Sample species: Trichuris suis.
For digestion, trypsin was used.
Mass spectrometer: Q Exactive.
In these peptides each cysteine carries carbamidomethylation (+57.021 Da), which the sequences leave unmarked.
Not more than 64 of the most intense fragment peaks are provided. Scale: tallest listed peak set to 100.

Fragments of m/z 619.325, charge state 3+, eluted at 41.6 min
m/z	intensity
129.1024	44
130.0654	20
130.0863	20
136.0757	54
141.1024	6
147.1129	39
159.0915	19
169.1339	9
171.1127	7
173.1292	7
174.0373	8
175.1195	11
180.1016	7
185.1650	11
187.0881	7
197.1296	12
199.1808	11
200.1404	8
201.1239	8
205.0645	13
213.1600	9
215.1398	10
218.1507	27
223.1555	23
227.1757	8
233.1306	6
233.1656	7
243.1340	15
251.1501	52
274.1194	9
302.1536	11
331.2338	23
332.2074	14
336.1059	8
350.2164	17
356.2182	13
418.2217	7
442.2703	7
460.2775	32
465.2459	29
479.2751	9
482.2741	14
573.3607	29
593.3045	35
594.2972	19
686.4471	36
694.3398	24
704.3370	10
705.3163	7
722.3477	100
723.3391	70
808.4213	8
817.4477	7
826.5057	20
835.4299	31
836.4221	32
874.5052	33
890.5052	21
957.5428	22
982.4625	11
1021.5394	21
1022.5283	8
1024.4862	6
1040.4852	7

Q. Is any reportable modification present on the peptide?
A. Yes, the peptide bears oxidation on M8.

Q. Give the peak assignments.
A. y1-H2O 129.1024; y1-NH3 130.0863; y1 147.1129; internal LV-CO 185.1650; internal LI-CO 199.1808; y2-H2O 200.1404; y2-NH3 201.1239; internal M[+15.9949]G 205.0645; internal LV 213.1600; internal EL-CO 215.1398; y2 218.1507; a2 223.1555; internal LI 227.1757; internal EL 243.1340; b2 251.1501; internal GML 302.1536; y3 331.2338; b3-H2O 332.2074; internal M[+15.9949]GM 336.1059; b3 350.2164; internal LIE 356.2182; b7 2+ 418.2217; y4-H2O 442.2703; y4 460.2775; b4 465.2459; y5 573.3607; b5 593.3045; y6 686.4471; b6-H2O 704.3370; b6-NH3 705.3163; b6 722.3477; b7 835.4299; y8 874.5052; y9-CH4SO 957.5428; b8 982.4625; y9 1021.5394

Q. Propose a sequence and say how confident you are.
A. HLVDQELM[+15.9949]GMLIELAK [85%]; or HLVDQELMGM[+15.9949]LIELAK [10%]
The site of the modification is ambiguous.